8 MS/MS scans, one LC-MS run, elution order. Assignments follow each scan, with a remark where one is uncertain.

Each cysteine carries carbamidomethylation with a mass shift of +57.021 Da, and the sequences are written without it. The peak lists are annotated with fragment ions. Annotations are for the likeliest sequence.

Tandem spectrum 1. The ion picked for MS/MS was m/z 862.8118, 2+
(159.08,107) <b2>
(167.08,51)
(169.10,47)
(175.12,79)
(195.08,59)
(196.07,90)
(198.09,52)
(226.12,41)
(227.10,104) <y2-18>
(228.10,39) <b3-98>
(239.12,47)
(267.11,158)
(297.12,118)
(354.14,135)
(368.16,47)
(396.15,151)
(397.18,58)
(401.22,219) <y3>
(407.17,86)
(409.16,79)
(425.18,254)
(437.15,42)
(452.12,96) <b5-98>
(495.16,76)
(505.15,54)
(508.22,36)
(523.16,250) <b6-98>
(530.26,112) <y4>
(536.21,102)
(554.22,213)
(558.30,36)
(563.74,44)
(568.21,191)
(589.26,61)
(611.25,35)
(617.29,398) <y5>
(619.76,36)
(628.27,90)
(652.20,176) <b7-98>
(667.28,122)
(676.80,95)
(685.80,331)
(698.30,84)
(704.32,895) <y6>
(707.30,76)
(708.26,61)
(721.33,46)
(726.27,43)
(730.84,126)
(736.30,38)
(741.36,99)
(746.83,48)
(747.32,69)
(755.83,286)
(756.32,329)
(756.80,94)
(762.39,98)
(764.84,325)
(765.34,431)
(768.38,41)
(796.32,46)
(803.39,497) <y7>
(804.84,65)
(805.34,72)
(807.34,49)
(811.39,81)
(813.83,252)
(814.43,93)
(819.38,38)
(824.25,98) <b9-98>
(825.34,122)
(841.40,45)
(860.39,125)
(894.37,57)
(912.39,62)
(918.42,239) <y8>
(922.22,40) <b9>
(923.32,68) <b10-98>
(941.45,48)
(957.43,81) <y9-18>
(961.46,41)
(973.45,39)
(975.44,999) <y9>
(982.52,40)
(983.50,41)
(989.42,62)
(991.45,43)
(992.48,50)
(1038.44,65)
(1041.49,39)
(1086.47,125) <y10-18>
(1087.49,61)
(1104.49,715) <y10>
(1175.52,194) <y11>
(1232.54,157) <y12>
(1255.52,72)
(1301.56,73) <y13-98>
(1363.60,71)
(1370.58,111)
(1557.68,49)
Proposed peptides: {"SAS(+79.97)S(+79.97)GAEGDVSSEREP": 0.75, "S(+79.97)ASS(+79.97)GAEGDVSSEREP": 0.20}

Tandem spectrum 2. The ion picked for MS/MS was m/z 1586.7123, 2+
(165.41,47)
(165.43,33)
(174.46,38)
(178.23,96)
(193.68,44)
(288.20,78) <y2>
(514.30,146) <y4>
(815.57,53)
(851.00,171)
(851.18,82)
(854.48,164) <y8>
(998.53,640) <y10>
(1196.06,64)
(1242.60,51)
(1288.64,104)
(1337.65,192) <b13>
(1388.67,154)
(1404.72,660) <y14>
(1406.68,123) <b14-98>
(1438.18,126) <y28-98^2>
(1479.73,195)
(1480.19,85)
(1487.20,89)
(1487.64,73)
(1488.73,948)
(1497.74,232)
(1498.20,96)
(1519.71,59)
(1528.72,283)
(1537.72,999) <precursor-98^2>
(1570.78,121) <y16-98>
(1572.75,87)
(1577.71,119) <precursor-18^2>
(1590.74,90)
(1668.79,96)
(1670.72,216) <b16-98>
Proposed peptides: {"AQPSDNAPEKGNKS(+79.97)PS(+79.97)PPPDGSPAATPEIR": 0.90}
Molecular formula: C127H204N38O53P2; Monoisotopic mass: 3171.3911 Da; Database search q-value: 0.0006

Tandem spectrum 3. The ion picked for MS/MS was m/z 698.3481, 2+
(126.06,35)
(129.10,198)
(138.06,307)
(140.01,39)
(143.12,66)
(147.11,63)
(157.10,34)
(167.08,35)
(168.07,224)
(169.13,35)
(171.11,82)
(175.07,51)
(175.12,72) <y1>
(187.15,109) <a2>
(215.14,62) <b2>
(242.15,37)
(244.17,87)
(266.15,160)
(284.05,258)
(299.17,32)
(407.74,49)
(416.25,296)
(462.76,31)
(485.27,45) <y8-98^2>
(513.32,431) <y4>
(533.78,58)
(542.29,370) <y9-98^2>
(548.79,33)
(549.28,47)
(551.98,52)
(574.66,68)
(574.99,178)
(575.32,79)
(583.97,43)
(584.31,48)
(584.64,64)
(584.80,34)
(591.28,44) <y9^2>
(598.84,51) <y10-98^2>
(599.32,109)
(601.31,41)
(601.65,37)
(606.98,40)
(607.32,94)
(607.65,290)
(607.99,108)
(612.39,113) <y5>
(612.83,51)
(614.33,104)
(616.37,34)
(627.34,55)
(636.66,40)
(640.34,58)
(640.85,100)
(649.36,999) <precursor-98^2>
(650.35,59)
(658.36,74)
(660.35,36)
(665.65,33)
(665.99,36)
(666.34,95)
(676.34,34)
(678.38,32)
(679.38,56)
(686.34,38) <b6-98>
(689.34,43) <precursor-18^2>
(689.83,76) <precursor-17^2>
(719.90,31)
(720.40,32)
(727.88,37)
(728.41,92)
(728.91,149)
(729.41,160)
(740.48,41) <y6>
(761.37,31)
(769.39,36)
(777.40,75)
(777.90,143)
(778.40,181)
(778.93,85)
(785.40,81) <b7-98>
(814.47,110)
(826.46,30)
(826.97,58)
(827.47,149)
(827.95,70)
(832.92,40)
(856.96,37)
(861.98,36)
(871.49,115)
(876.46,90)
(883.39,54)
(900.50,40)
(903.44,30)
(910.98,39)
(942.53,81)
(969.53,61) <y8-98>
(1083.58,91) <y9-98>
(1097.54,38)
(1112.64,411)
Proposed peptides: {"TLNS(+79.97)CKVPQIR": 0.99}
Molecular formula: C55H99N18O20PS; Monoisotopic mass: 1394.6741 Da; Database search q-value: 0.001

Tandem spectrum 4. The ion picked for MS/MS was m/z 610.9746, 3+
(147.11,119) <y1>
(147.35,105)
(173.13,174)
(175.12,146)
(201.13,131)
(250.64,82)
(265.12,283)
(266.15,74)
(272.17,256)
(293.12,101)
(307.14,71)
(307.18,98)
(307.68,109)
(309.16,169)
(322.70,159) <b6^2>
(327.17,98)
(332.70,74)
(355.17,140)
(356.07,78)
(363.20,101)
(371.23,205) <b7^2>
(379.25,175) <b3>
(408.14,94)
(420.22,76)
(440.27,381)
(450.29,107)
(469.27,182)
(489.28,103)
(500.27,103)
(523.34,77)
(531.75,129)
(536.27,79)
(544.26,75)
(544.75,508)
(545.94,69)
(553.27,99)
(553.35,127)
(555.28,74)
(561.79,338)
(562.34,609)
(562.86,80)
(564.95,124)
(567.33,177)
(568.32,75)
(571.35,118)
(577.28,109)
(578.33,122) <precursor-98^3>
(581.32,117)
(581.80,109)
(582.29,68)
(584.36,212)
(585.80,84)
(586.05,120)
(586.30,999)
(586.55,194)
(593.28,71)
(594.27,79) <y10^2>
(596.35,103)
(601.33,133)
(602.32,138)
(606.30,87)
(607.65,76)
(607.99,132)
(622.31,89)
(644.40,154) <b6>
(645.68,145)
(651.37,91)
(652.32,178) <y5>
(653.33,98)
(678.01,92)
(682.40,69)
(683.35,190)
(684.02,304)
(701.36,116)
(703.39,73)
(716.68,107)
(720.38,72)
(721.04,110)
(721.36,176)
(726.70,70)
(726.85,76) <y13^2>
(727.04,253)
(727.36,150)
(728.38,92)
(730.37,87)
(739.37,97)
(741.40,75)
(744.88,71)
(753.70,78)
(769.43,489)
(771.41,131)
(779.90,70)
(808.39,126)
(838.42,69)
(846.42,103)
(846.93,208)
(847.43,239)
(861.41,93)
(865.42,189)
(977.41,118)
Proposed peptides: {"KHIPPAPLASS(+79.97)PTFCK": 0.75, "KHIPPAPLAS(+79.97)SPTFCK": 0.15}

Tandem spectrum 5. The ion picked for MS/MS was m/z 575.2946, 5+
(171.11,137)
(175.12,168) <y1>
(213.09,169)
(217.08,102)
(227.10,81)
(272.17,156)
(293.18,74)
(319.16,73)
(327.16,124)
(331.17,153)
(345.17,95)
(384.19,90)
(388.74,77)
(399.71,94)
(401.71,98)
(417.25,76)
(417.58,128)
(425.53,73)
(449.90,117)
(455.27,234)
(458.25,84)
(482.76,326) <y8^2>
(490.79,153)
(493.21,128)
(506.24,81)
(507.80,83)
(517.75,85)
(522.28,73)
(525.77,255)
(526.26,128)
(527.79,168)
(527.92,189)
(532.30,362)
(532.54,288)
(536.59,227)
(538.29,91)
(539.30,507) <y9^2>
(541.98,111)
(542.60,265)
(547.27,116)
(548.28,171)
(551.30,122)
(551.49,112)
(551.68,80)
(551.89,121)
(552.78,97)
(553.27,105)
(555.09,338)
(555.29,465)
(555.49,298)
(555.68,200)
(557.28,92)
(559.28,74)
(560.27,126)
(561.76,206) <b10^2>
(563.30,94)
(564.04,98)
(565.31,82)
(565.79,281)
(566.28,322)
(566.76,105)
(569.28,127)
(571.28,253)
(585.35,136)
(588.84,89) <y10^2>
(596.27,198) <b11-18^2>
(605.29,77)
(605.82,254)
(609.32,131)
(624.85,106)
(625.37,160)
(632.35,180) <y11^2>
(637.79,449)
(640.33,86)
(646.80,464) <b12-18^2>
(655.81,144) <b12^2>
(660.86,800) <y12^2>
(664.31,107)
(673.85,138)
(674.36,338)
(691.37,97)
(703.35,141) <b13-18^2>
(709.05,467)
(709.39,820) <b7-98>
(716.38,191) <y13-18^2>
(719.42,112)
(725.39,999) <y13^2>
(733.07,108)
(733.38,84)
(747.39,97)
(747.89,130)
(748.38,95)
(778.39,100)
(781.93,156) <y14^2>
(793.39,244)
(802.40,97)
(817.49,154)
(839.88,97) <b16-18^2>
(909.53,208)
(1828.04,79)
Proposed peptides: {"GRRNS(+79.97)VGSLDSTIEGSVISSPRPHQR": 0.80, "GRRNSVGS(+79.97)LDSTIEGSVISSPRPHQR": 0.10}

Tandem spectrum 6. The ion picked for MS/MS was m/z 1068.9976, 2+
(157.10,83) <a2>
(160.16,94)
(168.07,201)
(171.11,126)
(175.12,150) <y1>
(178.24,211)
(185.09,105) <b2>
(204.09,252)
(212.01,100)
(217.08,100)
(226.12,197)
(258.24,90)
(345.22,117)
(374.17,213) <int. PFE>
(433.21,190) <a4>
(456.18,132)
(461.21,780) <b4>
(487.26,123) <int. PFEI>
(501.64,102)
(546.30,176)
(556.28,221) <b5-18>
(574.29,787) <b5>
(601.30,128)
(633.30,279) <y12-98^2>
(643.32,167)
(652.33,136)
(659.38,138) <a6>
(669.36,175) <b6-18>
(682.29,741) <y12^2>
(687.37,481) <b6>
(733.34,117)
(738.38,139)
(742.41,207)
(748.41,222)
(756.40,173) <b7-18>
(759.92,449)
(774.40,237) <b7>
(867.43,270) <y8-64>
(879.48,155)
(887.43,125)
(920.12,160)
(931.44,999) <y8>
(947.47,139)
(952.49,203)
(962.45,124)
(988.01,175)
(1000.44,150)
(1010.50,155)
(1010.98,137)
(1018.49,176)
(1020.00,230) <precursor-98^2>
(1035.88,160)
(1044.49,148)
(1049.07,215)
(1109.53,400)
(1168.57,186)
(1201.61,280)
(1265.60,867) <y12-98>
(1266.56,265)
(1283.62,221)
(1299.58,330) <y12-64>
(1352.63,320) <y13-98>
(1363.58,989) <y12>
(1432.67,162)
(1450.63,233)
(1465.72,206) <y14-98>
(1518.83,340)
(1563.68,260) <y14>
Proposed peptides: {"SPFEIISPPAS(+79.97)PPEM(+15.99)TGQR": 0.90}
Molecular formula: C90H142N23O33PS; Monoisotopic mass: 2135.9599 Da; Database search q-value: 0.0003

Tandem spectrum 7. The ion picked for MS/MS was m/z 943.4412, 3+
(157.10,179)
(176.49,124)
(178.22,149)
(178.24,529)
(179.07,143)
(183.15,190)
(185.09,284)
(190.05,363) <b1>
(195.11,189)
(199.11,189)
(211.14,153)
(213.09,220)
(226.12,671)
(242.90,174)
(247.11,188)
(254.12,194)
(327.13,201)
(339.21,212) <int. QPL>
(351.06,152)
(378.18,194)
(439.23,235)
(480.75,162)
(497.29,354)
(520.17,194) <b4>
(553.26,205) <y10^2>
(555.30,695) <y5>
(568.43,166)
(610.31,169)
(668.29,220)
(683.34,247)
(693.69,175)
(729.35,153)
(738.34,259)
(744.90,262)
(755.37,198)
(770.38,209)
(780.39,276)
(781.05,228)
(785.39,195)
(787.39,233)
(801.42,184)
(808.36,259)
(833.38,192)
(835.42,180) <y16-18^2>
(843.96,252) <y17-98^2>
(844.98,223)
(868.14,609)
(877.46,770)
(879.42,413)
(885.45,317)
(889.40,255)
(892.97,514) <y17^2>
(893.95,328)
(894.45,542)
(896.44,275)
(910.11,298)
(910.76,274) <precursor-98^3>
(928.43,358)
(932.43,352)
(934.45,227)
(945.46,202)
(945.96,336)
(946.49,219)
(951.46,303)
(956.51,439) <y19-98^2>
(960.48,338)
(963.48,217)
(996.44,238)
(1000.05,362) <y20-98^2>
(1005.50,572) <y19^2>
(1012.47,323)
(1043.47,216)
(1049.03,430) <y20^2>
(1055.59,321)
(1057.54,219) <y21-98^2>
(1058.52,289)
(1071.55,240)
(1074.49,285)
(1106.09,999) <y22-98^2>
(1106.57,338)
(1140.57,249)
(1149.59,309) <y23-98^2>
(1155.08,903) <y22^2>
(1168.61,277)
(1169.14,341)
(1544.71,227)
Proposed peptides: {"(+42.01)-M(+15.99)ENSPDSPQPLELGVAAGRVS(+79.97)PPEGR": 0.90}
Molecular formula: C115H187N34O45PS; Monoisotopic mass: 2827.2848 Da; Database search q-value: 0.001

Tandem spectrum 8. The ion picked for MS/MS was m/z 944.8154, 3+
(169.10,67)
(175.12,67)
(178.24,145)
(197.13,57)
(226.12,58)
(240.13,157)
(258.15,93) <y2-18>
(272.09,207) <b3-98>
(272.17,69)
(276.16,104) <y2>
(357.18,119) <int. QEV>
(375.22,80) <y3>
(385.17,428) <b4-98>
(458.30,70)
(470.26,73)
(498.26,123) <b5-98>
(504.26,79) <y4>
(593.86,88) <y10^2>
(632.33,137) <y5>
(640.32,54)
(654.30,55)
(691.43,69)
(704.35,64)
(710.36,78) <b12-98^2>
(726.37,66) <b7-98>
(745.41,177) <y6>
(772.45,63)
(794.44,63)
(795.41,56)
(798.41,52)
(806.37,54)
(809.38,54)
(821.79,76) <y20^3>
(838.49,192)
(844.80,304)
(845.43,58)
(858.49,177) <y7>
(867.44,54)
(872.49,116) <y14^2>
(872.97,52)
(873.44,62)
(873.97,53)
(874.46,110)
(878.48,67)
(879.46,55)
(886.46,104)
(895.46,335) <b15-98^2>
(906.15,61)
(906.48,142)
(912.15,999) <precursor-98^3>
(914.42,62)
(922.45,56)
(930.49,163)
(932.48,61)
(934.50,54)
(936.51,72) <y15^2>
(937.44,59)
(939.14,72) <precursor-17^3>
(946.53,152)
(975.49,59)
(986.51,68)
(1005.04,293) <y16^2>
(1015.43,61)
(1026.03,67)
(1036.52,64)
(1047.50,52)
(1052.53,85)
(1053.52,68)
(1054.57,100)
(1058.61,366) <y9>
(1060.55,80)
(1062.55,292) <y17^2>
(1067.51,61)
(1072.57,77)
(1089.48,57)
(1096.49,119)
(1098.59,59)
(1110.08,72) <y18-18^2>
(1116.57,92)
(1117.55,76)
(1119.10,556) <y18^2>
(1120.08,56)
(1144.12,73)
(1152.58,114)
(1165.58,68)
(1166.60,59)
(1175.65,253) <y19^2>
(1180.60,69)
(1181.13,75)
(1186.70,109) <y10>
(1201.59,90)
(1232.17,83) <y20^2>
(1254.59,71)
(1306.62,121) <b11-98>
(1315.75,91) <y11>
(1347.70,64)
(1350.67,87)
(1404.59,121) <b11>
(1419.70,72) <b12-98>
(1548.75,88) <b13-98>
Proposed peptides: {"S(+79.97)DSLILDHQWELEKLSLLQEVEK": 0.70, "SDS(+79.97)LILDHQWELEKLSLLQEVEK": 0.30}

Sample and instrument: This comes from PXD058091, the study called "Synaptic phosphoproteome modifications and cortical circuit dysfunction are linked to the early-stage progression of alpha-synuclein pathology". The sample was prepared from Mus musculus. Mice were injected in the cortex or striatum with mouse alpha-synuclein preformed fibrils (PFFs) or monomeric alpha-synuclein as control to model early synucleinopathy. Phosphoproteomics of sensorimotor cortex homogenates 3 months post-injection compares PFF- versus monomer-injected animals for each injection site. Sample conditions: strain: C57; material: sensorimotor cortex homogenate; treatment: alpha-synuclein preformed fibrils; time: 3 months post-injection; extract: phosphopeptide enrichment (PolyMAC). The digest was prepared with trypsin. Acquired on Orbitrap Fusion Lumos with HCD.